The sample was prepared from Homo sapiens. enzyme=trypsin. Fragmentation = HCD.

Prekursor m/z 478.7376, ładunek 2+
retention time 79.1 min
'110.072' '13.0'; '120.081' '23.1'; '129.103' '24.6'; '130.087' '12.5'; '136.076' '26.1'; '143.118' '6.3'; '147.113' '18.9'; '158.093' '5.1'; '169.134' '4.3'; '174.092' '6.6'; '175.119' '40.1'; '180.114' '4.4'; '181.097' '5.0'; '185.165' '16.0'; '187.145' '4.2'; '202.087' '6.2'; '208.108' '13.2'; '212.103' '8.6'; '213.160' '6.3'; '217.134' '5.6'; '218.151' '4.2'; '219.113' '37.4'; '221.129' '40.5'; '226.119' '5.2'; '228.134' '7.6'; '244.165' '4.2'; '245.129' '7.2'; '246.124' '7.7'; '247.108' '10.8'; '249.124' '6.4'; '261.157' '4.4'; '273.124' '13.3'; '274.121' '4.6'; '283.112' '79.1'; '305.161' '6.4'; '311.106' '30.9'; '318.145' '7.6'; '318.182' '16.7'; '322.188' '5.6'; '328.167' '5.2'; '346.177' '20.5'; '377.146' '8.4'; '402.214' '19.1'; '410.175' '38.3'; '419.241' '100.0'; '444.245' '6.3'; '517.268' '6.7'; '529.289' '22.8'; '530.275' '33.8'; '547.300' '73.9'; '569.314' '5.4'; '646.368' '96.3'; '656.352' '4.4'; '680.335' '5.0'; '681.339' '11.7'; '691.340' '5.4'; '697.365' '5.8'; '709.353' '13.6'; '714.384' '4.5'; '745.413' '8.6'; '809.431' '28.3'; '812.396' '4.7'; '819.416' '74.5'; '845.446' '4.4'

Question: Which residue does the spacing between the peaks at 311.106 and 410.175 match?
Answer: The distance between the peaks is 99.069, which fits the residue mass of valine (V), 99.068.

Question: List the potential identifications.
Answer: M(+15.99)YVQPFR
ID confidence: almost certain

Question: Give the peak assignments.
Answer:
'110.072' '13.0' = ?; '120.081' '23.1' = imm(F); '129.103' '24.6' = ?; '130.087' '12.5' = ?; '136.076' '26.1' = imm(Y); '143.118' '6.3' = ?; '147.113' '18.9' = ?; '158.093' '5.1' = y1-NH3; '169.134' '4.3' = ?; '174.092' '6.6' = ?; '175.119' '40.1' = y1; '180.114' '4.4' = ?; '181.097' '5.0' = ?; '185.165' '16.0' = ?; '187.145' '4.2' = ?; '202.087' '6.2' = ?; '208.108' '13.2' = ?; '212.103' '8.6' = ?; '213.160' '6.3' = ?; '217.134' '5.6' = internal-PF-CO; '218.151' '4.2' = ?; '219.113' '37.4' = ?; '221.129' '40.5' = ?; '226.119' '5.2' = internal-QP; '228.134' '7.6' = internal-VQ; '244.165' '4.2' = ?; '245.129' '7.2' = internal-PF; '246.124' '7.7' = ?; '247.108' '10.8' = b2-CH4SO; '249.124' '6.4' = ?; '261.157' '4.4' = ?; '273.124' '13.3' = ?; '274.121' '4.6' = ?; '283.112' '79.1' = a2; '305.161' '6.4' = y2-NH3; '311.106' '30.9' = b2; '318.145' '7.6' = ?; '318.182' '16.7' = ?; '322.188' '5.6' = y2; '328.167' '5.2' = ?; '346.177' '20.5' = b3-CH4SO; '377.146' '8.4' = ?; '402.214' '19.1' = y3-NH3; '410.175' '38.3' = b3; '419.241' '100.0' = y3; '444.245' '6.3' = ?; '517.268' '6.7' = ?; '529.289' '22.8' = y4-H2O; '530.275' '33.8' = y4-NH3; '547.300' '73.9' = y4; '569.314' '5.4' = ?; '646.368' '96.3' = y5; '656.352' '4.4' = ?; '680.335' '5.0' = ?; '681.339' '11.7' = ?; '691.340' '5.4' = ?; '697.365' '5.8' = ?; '709.353' '13.6' = ?; '714.384' '4.5' = ?; '745.413' '8.6' = ?; '809.431' '28.3' = y6; '812.396' '4.7' = ?; '819.416' '74.5' = ?; '845.446' '4.4' = ?

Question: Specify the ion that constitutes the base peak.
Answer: m/z 419.241, ion y3, the last 3 residues (PFR), charge 1+.

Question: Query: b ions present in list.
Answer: b2 and b3.

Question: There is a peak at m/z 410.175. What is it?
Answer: m/z 410.175 represents b3, namely the first 3 residues (MYV), charge 1+.

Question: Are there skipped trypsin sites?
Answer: Missed sites: 0.